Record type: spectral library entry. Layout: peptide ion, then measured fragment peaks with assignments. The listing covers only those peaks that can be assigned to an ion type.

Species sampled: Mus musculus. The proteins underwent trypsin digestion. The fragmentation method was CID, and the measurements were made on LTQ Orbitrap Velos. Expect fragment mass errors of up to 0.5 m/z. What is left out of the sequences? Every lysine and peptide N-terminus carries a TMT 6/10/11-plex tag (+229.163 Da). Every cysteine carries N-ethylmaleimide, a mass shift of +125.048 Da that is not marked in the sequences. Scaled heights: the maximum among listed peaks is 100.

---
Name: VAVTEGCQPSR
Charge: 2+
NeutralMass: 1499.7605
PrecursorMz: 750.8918
masses: [1172.55,1142.57,1101.54,1002.67,901.43,772.39,742.28,729.40,715.41,600.43,499.30,400.38,329.27,301.24]
heights: [32,19,22,100,18,73,53,81,19,16,39,38,44,25]
annotation: ["y10","b8","y9","y8","y7","y6","precursor-H2O++","b5","y5","b4","b3","b2","b1","a1"]
Confidence: 99%

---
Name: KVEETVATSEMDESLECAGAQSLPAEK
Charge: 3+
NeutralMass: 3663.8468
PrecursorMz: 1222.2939
masses: [1645.28,1557.66,1496.70,1487.70,1440.20,1431.20,1428.67,1396.50,1332.65,1316.73,1297.15,1268.60,1233.17,1201.52,1200.61,1144.60,1130.57,1129.58,1119.10,1072.59,1054.62,1045.62,1001.52,998.12,989.02,954.49,890.05,874.55,873.51,786.42,674.41,673.42]
heights: [16,14,100,91,38,20,14,46,34,7,23,42,14,7,17,8,11,34,48,9,11,20,14,12,9,10,19,11,26,16,15,72]
annotation: ["b26++","y12","b23++","b23-H2O++","b22++","b22-H2O++","y11","b21++","b20++","b8","b19++","b18++","b17++","y10 13C","y10","b6","y9 13C","y9","b16++","y8","b15++ or y8-H2O","b5","y7","b14++","b14-H2O++","b13++","b12++","y6 13C","y6","y5","y4 13C","y4"]
Confidence: 99%